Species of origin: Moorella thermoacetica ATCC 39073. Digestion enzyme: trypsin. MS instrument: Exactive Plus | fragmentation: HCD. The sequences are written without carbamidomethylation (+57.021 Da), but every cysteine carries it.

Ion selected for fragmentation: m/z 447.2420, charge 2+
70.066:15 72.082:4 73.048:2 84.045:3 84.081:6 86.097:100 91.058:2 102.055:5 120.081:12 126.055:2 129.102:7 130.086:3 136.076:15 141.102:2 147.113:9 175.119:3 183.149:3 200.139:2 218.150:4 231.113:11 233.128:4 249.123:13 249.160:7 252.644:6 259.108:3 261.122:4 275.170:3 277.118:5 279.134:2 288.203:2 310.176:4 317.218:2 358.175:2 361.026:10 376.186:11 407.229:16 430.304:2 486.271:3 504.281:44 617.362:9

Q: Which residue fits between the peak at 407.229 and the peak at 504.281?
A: Peak-to-peak difference 97.052; matches proline (P), residue mass 97.053.

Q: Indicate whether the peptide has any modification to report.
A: None to report.

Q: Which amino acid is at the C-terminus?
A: It is lysine (K).

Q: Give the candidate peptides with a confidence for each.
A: EFLPPYK
Certainty: almost certain, 99%

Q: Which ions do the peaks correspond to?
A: 70.066: imm(P); 84.045: imm(E-H2O); 84.081: imm(K-NH3); 86.097: imm(L/I); 102.055: a1; 120.081: imm(F); 129.102: y1-H2O; 130.086: y1-NH3; 136.076: imm(Y); 147.113: y1; 233.128: int. PY-CO; 249.123: a2; 252.644: y4^2; 259.108: b2-H2O; 261.122: int. PY; 277.118: b2; 310.176: y2; 358.175: int. PPY; 407.229: y3; 486.271: y4-H2O; 504.281: y4; 617.362: y5

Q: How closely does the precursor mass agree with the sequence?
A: The calculated m/z is 447.2420, so the error is 0.0 ppm.

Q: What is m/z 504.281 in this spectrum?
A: At m/z 504.281: y4, corresponding to the last 4 residues (PPYK), charge 1+.

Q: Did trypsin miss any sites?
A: None were missed.

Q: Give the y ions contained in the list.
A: y1, y2, y3, y4 and y5.